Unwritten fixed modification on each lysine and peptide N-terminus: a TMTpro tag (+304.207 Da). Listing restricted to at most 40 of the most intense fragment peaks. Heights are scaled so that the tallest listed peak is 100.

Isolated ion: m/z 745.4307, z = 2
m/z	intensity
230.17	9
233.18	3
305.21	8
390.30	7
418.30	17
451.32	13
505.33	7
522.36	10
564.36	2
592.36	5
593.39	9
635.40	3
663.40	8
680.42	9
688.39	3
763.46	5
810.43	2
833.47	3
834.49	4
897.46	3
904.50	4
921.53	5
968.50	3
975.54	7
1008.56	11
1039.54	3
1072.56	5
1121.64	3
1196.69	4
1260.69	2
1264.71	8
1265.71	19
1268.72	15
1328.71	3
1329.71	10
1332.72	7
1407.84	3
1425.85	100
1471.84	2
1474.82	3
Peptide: LSSAM[Oxidation]SAAK
ID confidence: confident, 99%
PTMs: oxidation on M5
Elemental formula: C51[13C]14H114N12[15N]4O20S
Calculated monoisotopic mass: 1488.8467 Da
Precursor error: +0.1 ppm
Protein's organism: Mus musculus
Precursor neutral mass: 1488.847 Da
Stretches of unproven order: none
Fragment ions: 451.32 = y1 | 522.36 = y2 | 593.39 = y3 | 680.42 = y4 | 1072.56 = y8 | 418.30 = b1 | 505.33 = b2 | 592.36 = b3 | 663.40 = b4 | 810.43 = b5 | 897.46 = b6 | 968.50 = b7 | 1039.54 = b8 | 763.46 = y5-CH4SO | 921.53 = y7-CH4SO | 1008.56 = y8-CH4SO | 833.47 = b6-CH4SO | 904.50 = b7-CH4SO | 975.54 = b8-CH4SO | 390.30 = a1 | 564.36 = a3 | 635.40 = a4 | 305.21 = intact tag

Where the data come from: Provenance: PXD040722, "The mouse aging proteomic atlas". Taxonomy: Mus musculus. Experimental condition: strain: C57BL/6J; genotype: wild type; mixed in run: ages 6, 15, 24 and 30 months. Digestion: trypsin. Which instrument? Orbitrap Fusion Lumos.